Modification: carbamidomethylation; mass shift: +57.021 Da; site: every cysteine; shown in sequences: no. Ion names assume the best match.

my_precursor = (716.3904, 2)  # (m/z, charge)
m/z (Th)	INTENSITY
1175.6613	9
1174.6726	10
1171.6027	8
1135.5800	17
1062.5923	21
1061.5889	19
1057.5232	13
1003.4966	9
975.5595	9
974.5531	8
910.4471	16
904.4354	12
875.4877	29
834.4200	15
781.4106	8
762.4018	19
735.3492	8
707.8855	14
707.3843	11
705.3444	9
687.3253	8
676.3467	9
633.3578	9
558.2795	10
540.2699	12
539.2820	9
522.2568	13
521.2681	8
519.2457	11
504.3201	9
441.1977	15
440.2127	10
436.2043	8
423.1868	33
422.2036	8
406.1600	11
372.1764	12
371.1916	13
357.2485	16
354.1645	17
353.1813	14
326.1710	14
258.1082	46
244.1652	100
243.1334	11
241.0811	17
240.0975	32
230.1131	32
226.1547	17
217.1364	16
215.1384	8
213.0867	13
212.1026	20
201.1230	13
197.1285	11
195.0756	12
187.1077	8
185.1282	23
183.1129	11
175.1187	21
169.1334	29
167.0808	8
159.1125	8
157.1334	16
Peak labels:
244.1652 → y2
357.2485 → y3
504.3201 → y4
633.3578 → y5
762.4018 → y6
875.4877 → y7
974.5531 → y8
1061.5889 → y9
1174.6726 → y10
258.1082 → b2
371.1916 → b3
226.1547 → y2-H2O
240.0975 → b2-H2O
241.0811 → b2-NH3
353.1813 → b3-H2O
354.1645 → b3-NH3
440.2127 → b4-H2O
441.1977 → b4-NH3
539.2820 → b5-H2O
540.2699 → b5-NH3
781.4106 → b7-H2O
910.4471 → b8-H2O
1057.5232 → b9-H2O
230.1131 → a2
707.3843 → precursor-H2O^2
159.1125 → int(SV-CO)
183.1129 → int(IS-H2O)
187.1077 → int(SV)
201.1230 → int(IS)
215.1384 → int(EI-CO)
243.1334 → int(EI)
372.1764 → int(IEE)
406.1600 → int(EEF)
519.2457 → int(IEEF)
707.8855 → precursor-H2O^2+i
975.5595 → y8+i
1062.5923 → y9+i
Peptide call: QEISVIEEFLPK - 0.99
Modified residues: none
Formula: C66H106N14O21
Calculated monoisotopic mass: 1430.7657 Da
Matched intensity: 63%
Bonds covered: 9 of 11
Measured neutral mass: 1430.766 Da
Order taken from the database: Q1-E2, P11-K12

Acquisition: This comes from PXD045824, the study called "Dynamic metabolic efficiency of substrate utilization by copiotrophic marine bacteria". The study's record names Alteromonas macleodii and Ruegeria pomeroyi DSS-3. Sample details: strain: DSS-3; material: cells; medium: glucose + acetate. The sample was digested using trypsin. Instrument used: Orbitrap Fusion.